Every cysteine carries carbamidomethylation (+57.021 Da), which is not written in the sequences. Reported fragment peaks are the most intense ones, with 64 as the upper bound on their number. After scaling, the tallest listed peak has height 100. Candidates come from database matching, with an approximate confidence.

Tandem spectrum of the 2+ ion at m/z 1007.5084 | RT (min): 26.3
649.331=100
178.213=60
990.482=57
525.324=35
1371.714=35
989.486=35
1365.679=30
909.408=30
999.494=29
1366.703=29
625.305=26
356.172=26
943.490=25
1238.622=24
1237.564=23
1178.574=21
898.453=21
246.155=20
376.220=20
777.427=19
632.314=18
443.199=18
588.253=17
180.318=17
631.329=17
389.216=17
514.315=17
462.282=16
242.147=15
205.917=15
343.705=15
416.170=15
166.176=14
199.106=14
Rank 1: AFHSSLHESIQKPYNQK [0.99]
Modified residues: none
Theoretical neutral mass: 2013.0068 Da
Precursor mass error: -2.3 ppm
Backbone bonds with an ion: 8 of 16
Protein's organism: Homo sapiens
Measured neutral mass: 2013.002 Da
Order taken from the database: A1-F2, S5-L6, H7-E8, S9-Q11, P13-Y14, N15-K17
Peak annotations: 389.216 -> y(3), 649.331 -> y(5), 777.427 -> y(6), 1371.714 -> y(11), 898.453 -> y(15)++, 356.172 -> b(3), 443.199 -> b(4), 909.408 -> b(8), 1365.679 -> b(12), 632.314 -> y(5)-NH3, 625.305 -> b(6)-H2O

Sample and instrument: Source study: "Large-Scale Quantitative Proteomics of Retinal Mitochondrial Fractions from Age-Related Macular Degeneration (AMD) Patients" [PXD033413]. Origin (species): Homo sapiens. Sample conditions: material: retinal pigment epithelium, organelle-enriched fraction; clinical group: early AMD (Minnesota Grading System stage 2). Peptides were produced with trypsin as the protease. Data were collected on Orbitrap Fusion Lumos.